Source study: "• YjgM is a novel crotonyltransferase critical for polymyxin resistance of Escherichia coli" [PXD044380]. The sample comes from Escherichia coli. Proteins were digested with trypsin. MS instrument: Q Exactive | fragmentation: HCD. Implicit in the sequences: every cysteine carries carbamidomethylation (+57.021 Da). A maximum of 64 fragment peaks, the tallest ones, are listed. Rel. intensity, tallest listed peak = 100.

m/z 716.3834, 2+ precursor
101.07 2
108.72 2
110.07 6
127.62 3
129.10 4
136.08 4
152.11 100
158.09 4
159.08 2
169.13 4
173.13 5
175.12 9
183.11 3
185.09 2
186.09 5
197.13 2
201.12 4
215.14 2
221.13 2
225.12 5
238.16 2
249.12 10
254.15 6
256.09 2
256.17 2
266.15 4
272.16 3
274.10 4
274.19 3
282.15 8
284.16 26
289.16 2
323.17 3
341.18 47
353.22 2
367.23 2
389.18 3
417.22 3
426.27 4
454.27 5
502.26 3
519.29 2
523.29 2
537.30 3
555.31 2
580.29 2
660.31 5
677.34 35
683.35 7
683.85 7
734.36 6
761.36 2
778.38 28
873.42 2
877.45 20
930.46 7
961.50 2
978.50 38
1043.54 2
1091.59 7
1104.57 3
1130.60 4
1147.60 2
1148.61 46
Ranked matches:
1) SK(+68.03)GLTVTPYQNR, 99%
Mods: crotonylation on K2 | Chemical formula: C63H102N18O20 | Precursor mass error: +0.3 ppm | Intensity explained: 61% | Bonds covered: 10 of 11 | Order taken from the database: S1-K2
Peaks accounted for:
175.12 y1 +R
289.16 y2 +N
417.22 y3 +Q
580.29 y4 +Y
677.34 y5 +P
778.38 y6 +T
877.45 y7 +V
978.50 y8 +T
1091.59 y9 +L
1148.61 y10 +G
284.16 b2 +SK(+68.03)
341.18 b3 +G
454.27 b4 +L
555.31 b5 +T
158.09 y1-NH3
660.31 y5-NH3
761.36 y6-NH3
1130.60 y10-H2O
266.15 b2-H2O
323.17 b3-H2O
537.30 b5-H2O
256.17 a2
426.27 a4
173.13 int. TV-CO
183.11 int. TV-H2O
197.13 int. LT-H2O
201.12 int. TV
215.14 int. LT
254.15 int. K(+68.03)G
272.16 int. GLT
367.23 int. K(+68.03)GL
101.07 immonium Q
136.08 immonium Y